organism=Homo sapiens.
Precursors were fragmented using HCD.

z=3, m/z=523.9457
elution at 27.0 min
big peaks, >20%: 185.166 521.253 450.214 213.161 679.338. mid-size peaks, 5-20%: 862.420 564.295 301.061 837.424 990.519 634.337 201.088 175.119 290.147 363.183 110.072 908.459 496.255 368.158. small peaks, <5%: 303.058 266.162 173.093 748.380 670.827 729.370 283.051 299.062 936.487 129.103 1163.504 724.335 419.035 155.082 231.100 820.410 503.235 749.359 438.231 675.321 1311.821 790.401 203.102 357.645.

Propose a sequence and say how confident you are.
IVTEHKNNLASGMR (very strong)

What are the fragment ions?
175.119 [y1+], 363.183 [y3+], 450.214 [y4+], 521.253 [y5+], 634.337 [y6+], 748.380 [y7+], 862.420 [y8+], 990.519 [y9+], 564.295 [y10++], 679.338 [y12++], 213.161 [b2+], 936.487 [b8+], 670.827 [y12-NH3++], 185.166 [a2+], 203.102 [TE-CO internal], 231.100 [TE internal], 266.162 [HK internal], 368.158 [TEH internal], 496.255 [TEHK internal], 110.072 [imm H]

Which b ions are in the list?
b2 and b8.

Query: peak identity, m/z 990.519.
The annotation at m/z 990.519 is y9+, which stands for the last 9 residues (KNNLASGMR), charge 1+.

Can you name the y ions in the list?
y1, y3, y4, y5, y6, y7, y8, y9, y10 and y12.

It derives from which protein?
Gametocyte-specific factor 1 (GTSF1, Q8WW33), residues 136 to 149.